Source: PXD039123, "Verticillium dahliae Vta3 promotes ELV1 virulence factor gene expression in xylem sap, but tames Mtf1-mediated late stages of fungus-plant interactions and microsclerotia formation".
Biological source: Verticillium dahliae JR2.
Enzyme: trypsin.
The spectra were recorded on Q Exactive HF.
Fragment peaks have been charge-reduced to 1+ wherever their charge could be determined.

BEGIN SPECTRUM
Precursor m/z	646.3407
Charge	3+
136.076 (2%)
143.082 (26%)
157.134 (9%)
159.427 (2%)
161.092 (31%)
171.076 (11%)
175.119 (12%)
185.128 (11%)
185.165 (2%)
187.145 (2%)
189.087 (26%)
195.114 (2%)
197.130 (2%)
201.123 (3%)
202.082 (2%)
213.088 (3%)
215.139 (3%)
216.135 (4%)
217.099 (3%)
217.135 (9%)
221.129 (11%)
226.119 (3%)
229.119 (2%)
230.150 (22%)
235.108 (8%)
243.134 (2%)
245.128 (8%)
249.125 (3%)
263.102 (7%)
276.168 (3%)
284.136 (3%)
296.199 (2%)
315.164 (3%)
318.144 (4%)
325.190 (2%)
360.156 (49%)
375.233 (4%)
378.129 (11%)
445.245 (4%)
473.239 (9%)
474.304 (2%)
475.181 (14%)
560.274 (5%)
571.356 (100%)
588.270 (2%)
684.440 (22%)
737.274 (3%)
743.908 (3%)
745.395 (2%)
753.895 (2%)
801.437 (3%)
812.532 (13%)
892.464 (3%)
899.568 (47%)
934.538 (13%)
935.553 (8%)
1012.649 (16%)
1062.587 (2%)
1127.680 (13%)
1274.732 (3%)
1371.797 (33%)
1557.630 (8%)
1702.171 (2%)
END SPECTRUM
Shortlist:
- STFDDPFDISKIPVVTR: 0.99
Modified residues: none
Chemical formula: C88H137N21O28
Matched intensity: 77%
Observed mass: 1936.000 Da
Assigned peaks: a2+ at 161.092 | b2-H2O+ at 171.076 | y1+ at 175.119 | b2+ at 189.087 | int PV at 197.130 | int IS at 201.123 | int DP at 213.088 | int SK at 216.135 | int PF-CO at 217.135 | int TF-CO at 221.129 | int DI at 229.119 | int FD-CO at 235.108 | int PF at 245.128 | int TF at 249.125 | int FD at 263.102 | y2+ at 276.168 | int PVV at 296.199 | b3-H2O+ at 318.144 | int DPF at 360.156 | y3+ at 375.233 | int FDD at 378.129 | int PFDI at 473.239 | y4+ at 474.304 | int FDDP at 475.181 | int PFDIS at 560.274 | y5+ at 571.356 | y6+ at 684.440 | y13++ at 743.908 | y14++ at 801.437 | y7+ at 812.532 | y8+ at 899.568 | y9+ at 1012.649 | y10+ at 1127.680 | y11+ at 1274.732 | y12+ at 1371.797